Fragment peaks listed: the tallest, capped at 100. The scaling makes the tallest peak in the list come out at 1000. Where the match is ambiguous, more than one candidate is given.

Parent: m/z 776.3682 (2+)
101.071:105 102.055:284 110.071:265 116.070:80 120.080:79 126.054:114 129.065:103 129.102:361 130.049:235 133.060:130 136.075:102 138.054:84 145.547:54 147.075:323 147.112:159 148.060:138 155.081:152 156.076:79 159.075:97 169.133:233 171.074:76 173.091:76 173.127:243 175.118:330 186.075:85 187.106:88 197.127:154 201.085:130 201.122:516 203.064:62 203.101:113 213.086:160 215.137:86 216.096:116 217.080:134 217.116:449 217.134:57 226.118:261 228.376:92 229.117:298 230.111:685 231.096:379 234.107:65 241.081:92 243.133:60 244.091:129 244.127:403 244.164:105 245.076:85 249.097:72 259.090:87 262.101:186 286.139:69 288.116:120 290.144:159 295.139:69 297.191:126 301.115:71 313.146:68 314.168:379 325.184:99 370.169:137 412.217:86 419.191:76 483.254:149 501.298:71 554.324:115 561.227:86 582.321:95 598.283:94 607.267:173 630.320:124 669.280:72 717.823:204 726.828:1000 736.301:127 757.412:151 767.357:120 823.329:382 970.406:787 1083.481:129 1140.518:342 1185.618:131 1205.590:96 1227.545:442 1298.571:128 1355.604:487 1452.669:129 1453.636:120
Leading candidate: VPGASGIFSETSEDR - high
Monoisotopic mass: 1550.7213 Da; Precursor mass error: +0.4 ppm; Explained intensity: 43%; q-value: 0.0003; Protein match: MurNAc-LAA domain-containing protein (GXM18_15145, A0ABX6J9M3); Position in protein: 188-202; Measured neutral mass: 1550.722 Da; Residues the ladder does not order: T11-S12
Peak identities: imm E 102.055, imm F 120.080, a2 169.133, y1 175.118, b2 197.127, internal GAS 216.096, internal PGA 226.118, y2 290.144, a4 297.191, internal PGAS 313.146, b4 325.184, internal PGASG 370.169, b5 412.217, y3 419.191, internal PGASGI 483.254, a7 554.324, b7 582.321, y5 607.267, y14-H2O^2 717.823, y14^2 726.828, y6 736.301, precursor-H2O^2 767.357, y7 823.329, y8 970.406, y9 1083.481, y10 1140.518, y11 1227.545, y12 1298.571, y13 1355.604, y14 1452.669

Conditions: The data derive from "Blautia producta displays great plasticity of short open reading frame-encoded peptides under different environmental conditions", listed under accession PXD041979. The analysed material came from Blautia producta ATCC 27340 = DSM 2950. Sample details: strain: DSM 2950; genome: CP039126; material: cells; time: exponential phase; medium: YCFA; extract: low-molecular-weight fraction, basic depletion (ACN/TEAB). The protein sample was treated with trypsin for digestion. Peptides were fragmented with HCD.